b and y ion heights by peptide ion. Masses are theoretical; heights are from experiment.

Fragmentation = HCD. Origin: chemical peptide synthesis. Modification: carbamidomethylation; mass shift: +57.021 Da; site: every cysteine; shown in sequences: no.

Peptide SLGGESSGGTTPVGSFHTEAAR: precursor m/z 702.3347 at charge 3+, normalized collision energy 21
  201.123 <26> b2
  258.145 <7> b3
  416.209 <12> y7^2
  444.209 <18> b5
  586.296 <22> y11^2
  636.820 <9> y12^2
  684.342 <58> y6
  687.344 <23> y13^2
  715.855 <20> y14^2
  744.365 <76> y15^2
  787.882 <48> y16^2
  830.384 <7> b18^2
  831.398 <98> y17^2
  831.411 <98> y7
  895.919 <18> y18^2
  918.443 <12> y8
  924.430 <15> y19^2
  952.940 <100> y20^2

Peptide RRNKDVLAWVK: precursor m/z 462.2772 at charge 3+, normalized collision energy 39
  147.113 <100> y1
  246.181 <11> y2
  335.691 <57> b5^2
  385.225 <14> b6^2
  441.767 <35> b7^2
  477.286 <96> b8^2
  555.347 <6> b4
  570.325 <53> b9^2
  953.564 <9> b8

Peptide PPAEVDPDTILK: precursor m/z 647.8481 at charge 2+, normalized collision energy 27
  147.113 <78> y1
  195.113 <9> b2
  260.197 <59> y2
  395.193 <15> b4
  474.329 <29> y4
  494.261 <20> b5
  599.322 <100> y11^2
  609.288 <73> b6
  686.408 <67> y6
  801.435 <24> y7
  821.368 <28> b8
  900.504 <24> y8
  922.415 <18> b9
  1029.546 <15> y9
  1035.499 <29> b10
  1100.583 <14> y10
  1197.636 <15> y11

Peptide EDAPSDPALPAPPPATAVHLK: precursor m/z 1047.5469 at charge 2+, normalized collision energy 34
  245.077 <3> b2
  316.114 <3> b3
  397.256 <7> y3
  413.167 <2> b4
  515.806 <17> y10^2
  567.361 <6> y5
  615.226 <3> b6
  783.316 <10> b8
  836.499 <8> y8
  896.400 <15> b9
  933.552 <22> y9
  1030.604 <100> y10
  1101.641 <8> y11
  1198.694 <85> y12
  1311.778 <9> y13
  1479.868 <14> y15

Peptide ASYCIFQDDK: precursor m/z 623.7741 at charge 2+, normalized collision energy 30
  147.113 <13> y1
  159.076 <19> b2
  262.140 <28> y2
  322.140 <6> b3
  377.167 <24> y3
  463.208 <13> y7^2
  482.170 <6> b4
  505.225 <23> y4
  544.740 <17> y8^2
  588.255 <2> y9^2
  652.294 <96> y5
  765.378 <77> y6
  925.408 <100> y7
  1088.472 <26> y8
  1175.504 <5> y9

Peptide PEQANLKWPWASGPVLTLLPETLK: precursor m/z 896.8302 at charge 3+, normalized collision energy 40
  147.113 <24> y1
  227.103 <53> b2
  260.197 <10> y2
  294.174 <5> y5^2
  355.161 <44> b3
  361.245 <18> y3
  426.198 <16> b4
  540.241 <15> b5
  587.340 <100> y5
  653.325 <17> b6
  700.424 <20> y6
  781.420 <5> b7
  914.556 <19> y8
  967.500 <6> b8
  1027.640 <13> y9

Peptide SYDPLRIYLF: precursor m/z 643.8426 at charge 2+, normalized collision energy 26
  166.086 <58> y1
  251.103 <42> b2
  279.170 <41> y2
  366.130 <51> b3
  366.687 <1> b6^2
  423.229 <5> b7^2
  442.234 <4> y3
  461.281 <30> y7^2
  463.182 <2> b4
  504.761 <25> b8^2
  518.795 <5> y8^2
  555.318 <2> y4
  561.303 <33> b9^2
  576.266 <1> b5
  600.327 <1> y9^2
  711.419 <7> y5
  732.367 <17> b6
  824.503 <4> y6
  845.452 <31> b7
  921.556 <100> y7
  1008.515 <72> b8
  1036.583 <80> y8
  1121.599 <54> b9
  1199.646 <1> y9